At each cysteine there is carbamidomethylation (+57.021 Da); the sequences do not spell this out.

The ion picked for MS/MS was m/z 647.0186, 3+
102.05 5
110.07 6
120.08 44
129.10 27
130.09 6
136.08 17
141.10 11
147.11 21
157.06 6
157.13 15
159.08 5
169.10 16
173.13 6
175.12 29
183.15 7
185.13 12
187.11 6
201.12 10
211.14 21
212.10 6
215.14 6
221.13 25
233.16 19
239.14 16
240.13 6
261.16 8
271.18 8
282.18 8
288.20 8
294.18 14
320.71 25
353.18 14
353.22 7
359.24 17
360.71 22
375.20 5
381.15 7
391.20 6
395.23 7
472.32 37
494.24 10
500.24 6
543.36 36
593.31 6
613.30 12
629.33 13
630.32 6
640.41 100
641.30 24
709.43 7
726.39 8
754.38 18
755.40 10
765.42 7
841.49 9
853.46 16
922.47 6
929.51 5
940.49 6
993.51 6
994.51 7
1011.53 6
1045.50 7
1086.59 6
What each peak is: 640.41 is y6 | 120.08 is immonium F | 472.32 is y4 | 543.36 is y5 | 175.12 is y1 | 320.71 is y6++ | 641.30 is b5 | 233.16 is a2 | 359.24 is y3 | 169.10 is internal-PA | 853.46 is b7 | 157.13 is internal-AL-CO | 185.13 is internal-AL | 141.10 is internal-PA-CO | 494.24 is internal-NEHL | 841.49 is y8 | 271.18 is y2-NH3 | 282.18 is internal-PAL | 261.16 is b2 | 288.20 is y2 | 994.51 is b9-NH3 | 353.22 is internal-PALA | 381.15 is internal-NEH | 993.51 is b9-H2O | 1086.59 is y11 | 593.31 is b11++ | 922.47 is b8-H2O | 1011.53 is b9 | 940.49 is b8 | 110.07 is immonium H | 187.11 is internal-VS | 212.10 is internal-NP | 159.08 is internal-SA | 102.05 is immonium E | 375.20 is b3
Peptide matches:
  LFNEHLVSASSNPALALR: almost certain
Modified residues: none
Chemical formula: C86H139N25O26
Cleavages seen: 14 of 17
Stretches of unproven order: L1-F2, E4-H5, L6-V7

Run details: Fragmentation: HCD. Sample: chemically synthesised peptides.